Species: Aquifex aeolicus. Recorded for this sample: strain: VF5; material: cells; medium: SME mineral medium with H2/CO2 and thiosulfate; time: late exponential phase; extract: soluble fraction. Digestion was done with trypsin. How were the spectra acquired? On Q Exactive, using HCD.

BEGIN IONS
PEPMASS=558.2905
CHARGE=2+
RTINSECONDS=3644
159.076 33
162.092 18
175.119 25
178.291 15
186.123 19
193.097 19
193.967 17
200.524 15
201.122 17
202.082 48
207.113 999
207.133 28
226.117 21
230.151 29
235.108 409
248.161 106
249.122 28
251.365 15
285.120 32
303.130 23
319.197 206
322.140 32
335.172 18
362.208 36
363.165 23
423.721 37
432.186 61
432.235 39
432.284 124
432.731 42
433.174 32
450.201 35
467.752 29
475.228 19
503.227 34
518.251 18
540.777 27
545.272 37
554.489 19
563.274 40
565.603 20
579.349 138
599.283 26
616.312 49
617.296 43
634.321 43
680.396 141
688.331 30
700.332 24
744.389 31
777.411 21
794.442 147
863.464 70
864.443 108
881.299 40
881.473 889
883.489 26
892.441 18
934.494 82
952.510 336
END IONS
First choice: YASNTFLATK, 99%
Modifications: none
Monoisotopic mass: 1114.5659 Da
Precursor error: +0.5 ppm
Share of listed intensity explained: 82%
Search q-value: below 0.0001
Stretches of unproven order: T9-K10
Peak labels: 159.076: internal-AS | 202.082: internal-SN | 207.113: a2+ | 230.151: y2-H2O+ | 235.108: b2+ | 248.161: y2+ | 249.122: internal-TF | 285.120: internal-SNT-H2O | 303.130: internal-SNT | 319.197: y3+ | 322.140: b3+ | 362.208: internal-TFL | 363.165: internal-NTF | 432.235: y8-H2O++ | 432.284: y4+ | 432.731: y8-NH3++ | 450.201: internal-SNTF | 467.752: y9-H2O++ | 579.349: y5+ | 680.396: y6+ | 777.411: y7-NH3+ | 794.442: y7+ | 863.464: y8-H2O+ | 864.443: y8-NH3+ | 881.473: y8+ | 934.494: y9-H2O+ | 952.510: y9+